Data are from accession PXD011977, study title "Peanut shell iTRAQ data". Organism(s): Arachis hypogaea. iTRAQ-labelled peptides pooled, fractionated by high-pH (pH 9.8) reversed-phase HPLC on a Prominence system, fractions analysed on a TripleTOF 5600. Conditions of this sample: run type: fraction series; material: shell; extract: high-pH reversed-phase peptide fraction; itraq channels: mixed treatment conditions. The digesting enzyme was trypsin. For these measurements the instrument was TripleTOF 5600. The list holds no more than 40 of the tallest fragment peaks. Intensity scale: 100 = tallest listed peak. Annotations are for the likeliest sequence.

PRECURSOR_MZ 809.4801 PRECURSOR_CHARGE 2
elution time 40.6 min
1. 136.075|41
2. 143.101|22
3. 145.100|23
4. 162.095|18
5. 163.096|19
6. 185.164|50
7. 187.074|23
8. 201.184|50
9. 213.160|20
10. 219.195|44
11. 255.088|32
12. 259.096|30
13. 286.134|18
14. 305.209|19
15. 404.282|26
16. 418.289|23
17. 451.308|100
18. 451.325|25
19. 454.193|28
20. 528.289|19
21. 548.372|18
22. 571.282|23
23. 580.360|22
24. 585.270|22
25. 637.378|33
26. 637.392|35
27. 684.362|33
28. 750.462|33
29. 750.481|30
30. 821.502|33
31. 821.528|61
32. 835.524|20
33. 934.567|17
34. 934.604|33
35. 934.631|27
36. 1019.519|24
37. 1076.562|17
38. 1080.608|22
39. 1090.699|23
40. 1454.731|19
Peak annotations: y1 451.33, y2 637.39, y3 750.48, y4 821.53, y5 934.60, y7 1090.70, b2 213.16, b7 684.36, a2 185.16
Assignment: IVADEGVLALWK(+304.21)
P(correct): 99%
Modifications: an iTRAQ 8-plex tag on K12
Monoisotopic mass: 1616.9444 Da
Bonds covered: 7 of 11
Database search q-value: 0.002
Measured neutral mass: 1616.946 Da
Order taken from the database: I1-V2, A3-E5, G6-V7